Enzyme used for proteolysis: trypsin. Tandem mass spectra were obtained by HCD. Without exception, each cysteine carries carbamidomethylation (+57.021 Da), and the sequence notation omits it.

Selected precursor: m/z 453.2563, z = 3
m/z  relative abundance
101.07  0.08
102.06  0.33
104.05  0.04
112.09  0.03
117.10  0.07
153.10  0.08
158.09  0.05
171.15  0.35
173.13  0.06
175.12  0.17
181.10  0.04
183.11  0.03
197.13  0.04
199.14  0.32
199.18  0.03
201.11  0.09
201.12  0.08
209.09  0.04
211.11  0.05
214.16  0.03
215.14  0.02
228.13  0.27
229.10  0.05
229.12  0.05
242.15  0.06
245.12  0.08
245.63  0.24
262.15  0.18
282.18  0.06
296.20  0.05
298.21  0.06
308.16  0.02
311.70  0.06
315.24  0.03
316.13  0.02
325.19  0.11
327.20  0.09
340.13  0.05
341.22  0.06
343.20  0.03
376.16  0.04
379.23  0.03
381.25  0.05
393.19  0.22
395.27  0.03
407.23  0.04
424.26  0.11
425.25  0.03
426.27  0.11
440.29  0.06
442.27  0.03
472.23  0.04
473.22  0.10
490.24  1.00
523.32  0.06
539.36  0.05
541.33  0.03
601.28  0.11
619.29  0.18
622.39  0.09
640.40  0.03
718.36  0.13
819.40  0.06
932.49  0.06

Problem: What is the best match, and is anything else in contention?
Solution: VVVQLTVEPMSR (99%)

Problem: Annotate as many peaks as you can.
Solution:
175.12: y1
262.15: y2
393.19: y3
490.24: y4
245.63: y4 2+
619.29: y5
718.36: y6
819.40: y7
932.49: y8
199.14: b2
298.21: b3
426.27: b4
539.36: b5
640.40: b6
158.09: y1-NH3
245.12: y2-NH3
376.16: y3-NH3
472.23: y4-H2O
473.22: y4-NH3
601.28: y5-H2O
622.39: b6-H2O
171.15: a2
173.13: int TV-CO
183.11: int TV-H2O
197.13: int LT-H2O
201.11: int PM-CO
201.12: int TV
211.11: int VE-H2O
214.16: int QL-CO
215.14: int LT
228.13: int VQ
229.10: int PM
229.12: int VE
242.15: int QL
316.13: int PMS
325.19: int QLT-H2O
327.20: int VVQ
341.22: int VQL
343.20: int QLT
440.29: int VVQL
442.27: int VQLT
101.07: imm(Q)
102.06: imm(E)
104.05: imm(M)
112.09: imm(R-NH3)

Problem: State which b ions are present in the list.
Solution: b2, b3, b4, b5 and b6.